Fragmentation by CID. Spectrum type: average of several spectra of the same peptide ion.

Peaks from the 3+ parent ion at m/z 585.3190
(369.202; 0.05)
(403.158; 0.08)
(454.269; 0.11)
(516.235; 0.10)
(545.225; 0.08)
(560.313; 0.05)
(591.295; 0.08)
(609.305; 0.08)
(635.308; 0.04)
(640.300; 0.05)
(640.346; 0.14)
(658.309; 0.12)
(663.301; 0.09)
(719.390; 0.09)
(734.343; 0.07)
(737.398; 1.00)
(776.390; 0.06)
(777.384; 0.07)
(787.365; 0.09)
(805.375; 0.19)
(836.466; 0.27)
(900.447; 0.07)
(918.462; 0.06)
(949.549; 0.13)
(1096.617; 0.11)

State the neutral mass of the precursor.
A neutral mass of 1752.935 Da follows from (m/z − 1.00728) × 3.

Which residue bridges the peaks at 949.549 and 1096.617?
With a residue mass of 147.068, phenylalanine (F) matches the gap of 147.068.

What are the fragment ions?
454.269 y4+
640.346 y5+ +W
737.398 y6+ +P
369.202 y6++
836.466 y7+ +V
949.549 y8+ +I
1096.617 y9+ +F
545.225 b5+
658.309 b6+ +L
805.375 b7+ +F
918.462 b8+ +I
640.300 b6-H2O+
787.365 b7-H2O+
900.447 b8-H2O+
777.384 a7+
403.158 internal-SEW
516.235 internal-SEWL
560.313 internal-WLFI
591.295 internal-PWGLH

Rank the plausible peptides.
AASEWLFIVPWGLHK, probability 99%

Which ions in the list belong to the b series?
b5, b6, b7 and b8.